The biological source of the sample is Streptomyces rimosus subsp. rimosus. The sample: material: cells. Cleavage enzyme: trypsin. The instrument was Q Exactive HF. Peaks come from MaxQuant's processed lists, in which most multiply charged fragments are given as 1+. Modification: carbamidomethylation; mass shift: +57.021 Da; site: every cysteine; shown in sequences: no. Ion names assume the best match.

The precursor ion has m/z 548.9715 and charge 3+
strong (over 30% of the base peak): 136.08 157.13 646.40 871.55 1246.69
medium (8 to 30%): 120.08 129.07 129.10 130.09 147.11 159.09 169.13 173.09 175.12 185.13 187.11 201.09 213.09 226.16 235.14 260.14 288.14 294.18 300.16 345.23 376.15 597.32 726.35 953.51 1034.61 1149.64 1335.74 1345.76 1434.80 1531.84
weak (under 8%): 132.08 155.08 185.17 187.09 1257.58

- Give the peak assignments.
  y11+ at 1246.69 | y8+ at 871.55 | imm Y at 136.08 | y6+ at 646.40 | a2+ at 157.13 | internal PD at 213.09 | imm F at 120.08 | y9+ at 1034.61 | y1-H2O+ at 129.10 | b3+ at 300.16 | b2+ at 185.13 | y1+ at 147.11 | y2+ at 294.18 | internal PDY at 376.15 | y10+ at 1149.64 | internal PK at 226.16 | y12+ at 1345.76 | y1-NH3+ at 130.09 | internal PG at 155.08

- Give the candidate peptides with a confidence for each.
  IADVPDYPKPGVVFK, very strong, 99%

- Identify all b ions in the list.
  b2 and b3.